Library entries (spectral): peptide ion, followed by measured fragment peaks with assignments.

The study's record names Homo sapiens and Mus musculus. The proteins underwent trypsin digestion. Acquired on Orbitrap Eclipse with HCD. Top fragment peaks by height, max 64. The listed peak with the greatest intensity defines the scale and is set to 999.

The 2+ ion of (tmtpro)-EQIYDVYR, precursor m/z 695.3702
	120.081  71
	136.076  295 [Imm-Y]
	158.092  132 [y1-17]
	169.133  40
	175.119  584 [y1]
	179.170  46
	181.476  584
	181.482  35
	197.128  40
	206.092  88
	214.155  42 [int. QI-28]
	230.170  193
	232.177  53
	233.180  164
	235.144  47
	242.150  48 [int. QI]
	258.108  38
	279.097  105 [int. YD]
	305.214  270 [tag ion]
	321.156  190 [y2-17]
	322.187  62
	323.225  75
	338.182  114 [y2]
	348.257  37
	378.166  47 [int. YDV]
	388.251  40
	388.288  73
	392.181  47 [int. IYD]
	401.179  35
	406.261  67 [a1]
	418.298  42
	420.224  39 [y3-17]
	434.257  245 [b1]
	437.250  999 [y3]
	442.273  64
	451.320  305
	486.268  52
	503.213  41
	520.240  50 [int. QIYD]
	534.321  61 [a2]
	535.252  74 [y4-17]
	552.276  57 [y4]
	562.315  253 [b2]
	647.405  54 [a3]
	663.389  114
	675.398  192 [b3]
	686.392  45
	715.339  75 [y5]
	828.424  65 [y6]
	875.460  46
	939.458  58 [y7-17]
	953.487  397 [b5]
	956.480  180 [y7]
	1052.553  50 [b6]
	1139.536  41
	1158.554  38
	1164.636  39
	1165.638  46
	1211.567  213
	1217.589  81
	1228.594  793
	1232.603  223
	1234.612  202
	1257.589  71
How sure: secure, 99%